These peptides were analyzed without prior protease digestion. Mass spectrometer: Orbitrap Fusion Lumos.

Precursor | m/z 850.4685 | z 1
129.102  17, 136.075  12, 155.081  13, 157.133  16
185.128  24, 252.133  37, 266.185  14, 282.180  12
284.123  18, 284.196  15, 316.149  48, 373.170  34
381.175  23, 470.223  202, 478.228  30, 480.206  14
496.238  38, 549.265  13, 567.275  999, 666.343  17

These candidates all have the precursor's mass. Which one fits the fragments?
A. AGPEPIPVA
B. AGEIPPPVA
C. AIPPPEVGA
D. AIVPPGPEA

Which one? D, AIVPPGPEA.

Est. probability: 0.99
Marked peaks: 316.149 [y(3)], 373.170 [y(4)], 470.223 [y(5)], 567.275 [y(6)], 666.343 [y(7)], 185.128 [b(2)], 284.196 [b(3)], 549.265 [y(6)-H2O], 157.133 [a(2)], 155.081 [internal PG], 252.133 [internal PPG], 284.123 [internal GPE], 381.175 [internal PGPE], 478.228 [internal PPGPE]